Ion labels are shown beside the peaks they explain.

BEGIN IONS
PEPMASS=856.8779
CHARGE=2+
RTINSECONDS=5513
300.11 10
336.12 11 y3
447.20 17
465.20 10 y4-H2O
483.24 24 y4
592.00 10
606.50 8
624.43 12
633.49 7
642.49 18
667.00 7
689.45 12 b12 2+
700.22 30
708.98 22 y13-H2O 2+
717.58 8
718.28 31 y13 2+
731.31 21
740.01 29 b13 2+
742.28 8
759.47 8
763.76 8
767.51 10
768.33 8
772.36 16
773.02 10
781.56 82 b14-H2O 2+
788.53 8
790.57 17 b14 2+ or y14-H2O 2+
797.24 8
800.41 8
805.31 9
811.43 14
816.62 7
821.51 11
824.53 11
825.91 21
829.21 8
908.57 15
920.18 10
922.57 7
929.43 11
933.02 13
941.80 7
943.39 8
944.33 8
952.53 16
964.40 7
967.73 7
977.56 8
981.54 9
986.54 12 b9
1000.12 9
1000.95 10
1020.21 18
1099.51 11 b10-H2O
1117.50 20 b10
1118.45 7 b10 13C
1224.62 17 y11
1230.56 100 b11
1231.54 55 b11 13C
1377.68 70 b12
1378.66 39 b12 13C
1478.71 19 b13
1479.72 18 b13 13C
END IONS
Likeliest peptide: DYPISSGHEMIFTTD
Certainty: 0.98
Modifications: none
Precursor error: +0.8 ppm
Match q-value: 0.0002
Organism: Schizosaccharomyces pombe

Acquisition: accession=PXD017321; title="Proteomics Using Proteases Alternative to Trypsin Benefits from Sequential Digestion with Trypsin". The sample was sourced from Schizosaccharomyces pombe OY26. The sample: strain: oy26; material: whole cell lysate; extract: in-gel digest with AspN. Proteins were digested with Asp-N. Fragmentation by CID; spectra measured on LTQ Orbitrap Elite. Expect fragment mass errors of up to 0.5 m/z.